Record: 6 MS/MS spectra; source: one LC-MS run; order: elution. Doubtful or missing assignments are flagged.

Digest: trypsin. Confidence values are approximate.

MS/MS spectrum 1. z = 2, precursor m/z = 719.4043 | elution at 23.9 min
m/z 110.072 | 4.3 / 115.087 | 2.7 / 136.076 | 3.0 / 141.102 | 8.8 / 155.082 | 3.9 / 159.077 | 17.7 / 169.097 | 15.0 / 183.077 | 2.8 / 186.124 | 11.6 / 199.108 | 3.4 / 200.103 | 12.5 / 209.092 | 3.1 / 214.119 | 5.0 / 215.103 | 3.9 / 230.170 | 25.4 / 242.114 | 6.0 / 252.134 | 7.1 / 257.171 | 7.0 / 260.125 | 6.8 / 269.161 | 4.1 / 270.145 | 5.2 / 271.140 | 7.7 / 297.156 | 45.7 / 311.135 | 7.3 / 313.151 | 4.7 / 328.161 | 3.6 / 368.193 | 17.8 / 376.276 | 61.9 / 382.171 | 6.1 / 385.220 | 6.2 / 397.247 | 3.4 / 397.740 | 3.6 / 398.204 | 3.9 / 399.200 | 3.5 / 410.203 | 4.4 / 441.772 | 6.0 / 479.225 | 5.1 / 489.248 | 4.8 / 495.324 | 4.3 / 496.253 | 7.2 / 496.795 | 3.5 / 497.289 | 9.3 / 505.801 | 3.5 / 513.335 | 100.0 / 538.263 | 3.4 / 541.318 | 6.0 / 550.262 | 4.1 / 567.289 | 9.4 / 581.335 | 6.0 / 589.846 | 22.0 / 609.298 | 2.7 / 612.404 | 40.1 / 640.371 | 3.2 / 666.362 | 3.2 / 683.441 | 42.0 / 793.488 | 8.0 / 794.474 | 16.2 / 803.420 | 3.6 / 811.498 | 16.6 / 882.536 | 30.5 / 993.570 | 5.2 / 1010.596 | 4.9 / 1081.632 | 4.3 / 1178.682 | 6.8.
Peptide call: SATPAQAQAVHK(+229.16), probability 0.99
Calculated monoisotopic mass: 1436.7939 Da
Bond coverage: 10 of 11
Observed mass: 1436.794 Da
Identified fragments:
110.072: imm. H
141.102: internal PA-CO
159.077: b2
169.097: internal PA
199.108: internal TP
200.103: internal AQ
230.170: whole tag
242.114: b3-H2O
252.134: internal ATP-H2O
260.125: b3
270.145: internal ATP
271.140: internal AQA
297.156: internal PAQ
328.161: internal QAQ
368.193: internal PAQA
376.276: y1
398.204: internal TPAQ
399.200: internal AQAQ
410.203: b5-H2O
441.772: y6++
495.324: y2-H2O
496.253: internal PAQAQ
497.289: y7-NH3++
505.801: y7++
513.335: y2
538.263: b6-H2O
541.318: y8++
567.289: internal PAQAQA
581.335: y9-NH3++
589.846: y9++
609.298: b7-H2O
612.404: y3
640.371: y10++
683.441: y4
794.474: y5-NH3
811.498: y5
882.536: y6
993.570: y7-NH3
1010.596: y7
1081.632: y8
1178.682: y9

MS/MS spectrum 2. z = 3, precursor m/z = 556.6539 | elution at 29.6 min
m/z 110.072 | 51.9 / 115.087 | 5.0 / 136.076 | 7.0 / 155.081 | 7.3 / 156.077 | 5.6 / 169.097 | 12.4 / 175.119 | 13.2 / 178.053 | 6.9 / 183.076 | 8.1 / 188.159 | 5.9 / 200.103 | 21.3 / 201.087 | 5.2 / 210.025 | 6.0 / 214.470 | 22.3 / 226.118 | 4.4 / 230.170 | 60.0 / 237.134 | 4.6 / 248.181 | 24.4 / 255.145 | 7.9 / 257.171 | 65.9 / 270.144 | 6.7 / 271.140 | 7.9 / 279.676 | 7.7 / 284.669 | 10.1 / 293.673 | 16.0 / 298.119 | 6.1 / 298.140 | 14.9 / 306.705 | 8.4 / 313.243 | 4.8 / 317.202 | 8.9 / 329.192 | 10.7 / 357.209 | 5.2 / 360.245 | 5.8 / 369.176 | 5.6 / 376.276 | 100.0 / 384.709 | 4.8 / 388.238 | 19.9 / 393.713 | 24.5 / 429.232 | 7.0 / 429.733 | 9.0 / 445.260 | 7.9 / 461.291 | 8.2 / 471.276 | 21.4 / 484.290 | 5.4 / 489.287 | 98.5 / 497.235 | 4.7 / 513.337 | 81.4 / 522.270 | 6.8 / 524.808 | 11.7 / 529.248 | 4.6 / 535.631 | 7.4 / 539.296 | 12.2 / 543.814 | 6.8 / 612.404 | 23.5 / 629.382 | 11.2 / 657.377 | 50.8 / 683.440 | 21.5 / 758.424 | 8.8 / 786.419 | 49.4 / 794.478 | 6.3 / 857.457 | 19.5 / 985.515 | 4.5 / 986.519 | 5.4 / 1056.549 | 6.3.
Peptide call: (+229.16)-SATPAQ(+0.98)AQAVHK(+229.16), probability 0.99
Calculated monoisotopic mass: 1666.9408 Da
Bond coverage: 10 of 11
Observed mass: 1666.940 Da
Identified fragments:
110.072: imm. H
169.097: internal PA
200.103: internal AQ
201.087: internal AQ(+0.98)
230.170: whole tag
237.134: internal VH
257.171: y2++
270.144: internal ATP
271.140: internal AQA
298.140: internal PAQ(+0.98)
306.705: y3++
317.202: b1
360.245: a2
369.176: internal PAQ(+0.98)A
376.276: y1
388.238: b2
461.291: a3
471.276: b3-H2O
489.287: b3
497.235: internal PAQ(+0.98)AQ
513.337: y2
612.404: y3
629.382: a5
657.377: b5
683.440: y4
758.424: a6
786.419: b6
794.478: y5-NH3
857.457: b7
985.515: b8
986.519: b8 iso1
1056.549: b9

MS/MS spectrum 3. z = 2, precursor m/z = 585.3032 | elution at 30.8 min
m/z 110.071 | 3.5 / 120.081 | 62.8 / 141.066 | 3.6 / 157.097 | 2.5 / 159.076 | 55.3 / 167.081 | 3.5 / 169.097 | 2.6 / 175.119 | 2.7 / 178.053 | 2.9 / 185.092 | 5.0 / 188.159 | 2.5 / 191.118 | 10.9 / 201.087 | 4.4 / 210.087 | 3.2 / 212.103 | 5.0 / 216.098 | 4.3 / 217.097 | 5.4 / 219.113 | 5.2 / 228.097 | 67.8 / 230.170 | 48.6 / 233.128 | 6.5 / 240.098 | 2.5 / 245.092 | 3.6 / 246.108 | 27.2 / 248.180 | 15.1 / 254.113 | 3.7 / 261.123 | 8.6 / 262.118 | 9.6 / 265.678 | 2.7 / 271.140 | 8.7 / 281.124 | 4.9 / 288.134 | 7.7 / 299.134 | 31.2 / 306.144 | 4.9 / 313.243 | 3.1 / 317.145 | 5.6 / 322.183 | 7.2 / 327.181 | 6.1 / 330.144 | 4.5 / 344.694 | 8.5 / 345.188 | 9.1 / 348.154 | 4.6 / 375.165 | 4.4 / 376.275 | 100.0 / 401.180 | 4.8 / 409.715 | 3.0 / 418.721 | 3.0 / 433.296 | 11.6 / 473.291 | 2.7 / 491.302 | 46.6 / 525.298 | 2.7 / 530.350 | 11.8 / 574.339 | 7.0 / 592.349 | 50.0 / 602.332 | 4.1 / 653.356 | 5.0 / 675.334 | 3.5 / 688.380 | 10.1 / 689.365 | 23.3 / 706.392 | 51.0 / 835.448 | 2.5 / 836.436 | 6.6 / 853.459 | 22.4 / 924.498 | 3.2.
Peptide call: SASAFNTDK(+229.16), probability 0.99
Calculated monoisotopic mass: 1168.5927 Da
Bond coverage: 7 of 8
Observed mass: 1168.592 Da
Identified fragments:
120.081: imm. F
141.066: b2-H2O
159.076: b2
191.118: internal AF-CO
216.098: internal NT
219.113: internal AF
228.097: b3-H2O
230.170: whole tag
246.108: b3
262.118: internal FN
288.134: internal SAF-H2O
299.134: b4-H2O
306.144: internal SAF
317.145: b4
344.694: y4-H2O++
345.188: y4-NH3++
376.275: y1
418.721: y5-NH3++
473.291: y2-H2O
491.302: y2
574.339: y3-H2O
592.349: y3
688.380: y4-H2O
689.365: y4-NH3
706.392: y4
835.448: y5-H2O
836.436: y5-NH3
853.459: y5
924.498: y6

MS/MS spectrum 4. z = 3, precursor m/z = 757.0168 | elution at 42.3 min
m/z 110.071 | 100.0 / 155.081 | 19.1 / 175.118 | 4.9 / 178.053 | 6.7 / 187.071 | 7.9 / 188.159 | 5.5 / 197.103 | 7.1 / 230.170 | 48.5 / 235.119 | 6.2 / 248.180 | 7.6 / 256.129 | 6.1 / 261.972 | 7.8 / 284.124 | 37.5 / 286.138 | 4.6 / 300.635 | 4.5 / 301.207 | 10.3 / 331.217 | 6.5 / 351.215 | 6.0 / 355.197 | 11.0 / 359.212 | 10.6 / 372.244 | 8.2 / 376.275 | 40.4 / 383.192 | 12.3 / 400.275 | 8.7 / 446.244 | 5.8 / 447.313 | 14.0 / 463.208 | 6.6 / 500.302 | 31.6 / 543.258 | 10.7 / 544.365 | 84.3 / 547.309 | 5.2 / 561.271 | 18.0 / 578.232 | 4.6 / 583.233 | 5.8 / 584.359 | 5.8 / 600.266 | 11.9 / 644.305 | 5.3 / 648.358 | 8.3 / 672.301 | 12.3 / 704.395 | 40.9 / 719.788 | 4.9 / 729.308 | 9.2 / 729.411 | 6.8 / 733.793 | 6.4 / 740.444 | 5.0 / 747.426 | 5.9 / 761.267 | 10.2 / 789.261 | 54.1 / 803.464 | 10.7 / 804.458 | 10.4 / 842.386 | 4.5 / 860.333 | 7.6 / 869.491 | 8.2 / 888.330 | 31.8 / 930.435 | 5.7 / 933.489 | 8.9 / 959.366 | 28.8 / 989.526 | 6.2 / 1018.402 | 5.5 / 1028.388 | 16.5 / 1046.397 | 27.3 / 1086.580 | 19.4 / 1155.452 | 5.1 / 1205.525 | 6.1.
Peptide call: no reliable match
Observed mass: 2268.029 Da

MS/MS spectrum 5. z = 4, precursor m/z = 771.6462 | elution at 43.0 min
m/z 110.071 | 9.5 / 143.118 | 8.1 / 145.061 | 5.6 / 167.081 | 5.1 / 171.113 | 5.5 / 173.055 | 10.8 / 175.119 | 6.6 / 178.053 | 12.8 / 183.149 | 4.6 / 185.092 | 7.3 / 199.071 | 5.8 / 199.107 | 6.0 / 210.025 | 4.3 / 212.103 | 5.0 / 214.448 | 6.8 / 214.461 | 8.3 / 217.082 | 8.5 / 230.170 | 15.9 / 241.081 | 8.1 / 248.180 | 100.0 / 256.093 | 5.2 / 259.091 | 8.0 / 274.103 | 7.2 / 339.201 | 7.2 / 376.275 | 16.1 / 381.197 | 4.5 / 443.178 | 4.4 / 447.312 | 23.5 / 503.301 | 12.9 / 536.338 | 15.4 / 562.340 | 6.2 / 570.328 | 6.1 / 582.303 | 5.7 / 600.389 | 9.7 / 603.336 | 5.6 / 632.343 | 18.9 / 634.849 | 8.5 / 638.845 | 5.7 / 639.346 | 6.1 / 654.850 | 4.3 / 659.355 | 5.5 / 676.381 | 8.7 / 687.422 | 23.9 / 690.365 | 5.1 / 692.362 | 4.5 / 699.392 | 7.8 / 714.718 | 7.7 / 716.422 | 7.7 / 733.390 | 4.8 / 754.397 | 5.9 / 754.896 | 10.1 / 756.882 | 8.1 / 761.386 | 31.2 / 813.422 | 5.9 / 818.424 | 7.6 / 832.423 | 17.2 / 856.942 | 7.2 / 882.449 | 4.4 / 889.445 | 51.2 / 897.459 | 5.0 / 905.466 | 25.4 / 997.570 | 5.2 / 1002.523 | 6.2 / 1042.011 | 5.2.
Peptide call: (+229.16)-LMEIAQQQHAQQQTAGADASANN(+0.98)AK(+229.16), probability 0.85
Calculated monoisotopic mass: 3082.5508 Da
Bond coverage: 11 of 24
Observed mass: 3082.556 Da
Identified fragments:
110.071: imm. H
230.170: whole tag
376.275: y1
447.312: y2
562.340: y3
603.336: b3
654.850: b9++
659.355: y4-NH3
676.381: y4
690.365: b10++
716.422: b4
754.397: b11++
754.896: b11++ iso1
818.424: b12++
882.449: b13++

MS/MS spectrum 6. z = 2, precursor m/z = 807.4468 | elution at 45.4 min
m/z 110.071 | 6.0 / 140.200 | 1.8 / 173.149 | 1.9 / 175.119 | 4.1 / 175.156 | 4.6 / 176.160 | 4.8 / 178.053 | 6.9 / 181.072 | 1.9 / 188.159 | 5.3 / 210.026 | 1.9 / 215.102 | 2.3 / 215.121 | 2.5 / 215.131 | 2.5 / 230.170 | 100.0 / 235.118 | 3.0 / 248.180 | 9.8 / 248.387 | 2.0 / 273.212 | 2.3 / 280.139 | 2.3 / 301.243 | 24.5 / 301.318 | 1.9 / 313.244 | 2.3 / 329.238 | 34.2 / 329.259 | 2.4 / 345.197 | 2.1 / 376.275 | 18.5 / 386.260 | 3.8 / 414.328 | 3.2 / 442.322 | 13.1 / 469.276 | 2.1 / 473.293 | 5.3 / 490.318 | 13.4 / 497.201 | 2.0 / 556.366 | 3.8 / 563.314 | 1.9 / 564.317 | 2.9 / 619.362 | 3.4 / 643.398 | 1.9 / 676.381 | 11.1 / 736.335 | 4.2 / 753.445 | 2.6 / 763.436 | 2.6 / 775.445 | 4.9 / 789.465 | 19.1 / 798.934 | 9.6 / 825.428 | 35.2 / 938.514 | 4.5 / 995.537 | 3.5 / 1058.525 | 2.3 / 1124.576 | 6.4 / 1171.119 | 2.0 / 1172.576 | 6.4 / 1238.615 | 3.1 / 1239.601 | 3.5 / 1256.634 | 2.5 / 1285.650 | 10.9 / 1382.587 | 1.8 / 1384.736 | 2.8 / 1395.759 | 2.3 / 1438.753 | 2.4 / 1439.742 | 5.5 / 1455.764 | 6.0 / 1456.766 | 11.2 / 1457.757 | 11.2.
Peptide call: (+229.16)-VLNN(-17.03)GDLGENK(+229.16), probability 0.70
Observed mass: 1612.879 Da
Identified fragments:
230.170: whole tag
301.243: a1
329.238: b1
376.275: y1
414.328: a2
442.322: b2
473.293: y2-NH3
490.318: y2
556.366: b3
619.362: y3
676.381: y4
789.465: y5
798.934: p-NH3++
825.428: b6
938.514: b7
995.537: b8
1058.525: y8
1124.576: b9
1172.576: y9
1238.615: b10
1285.650: y10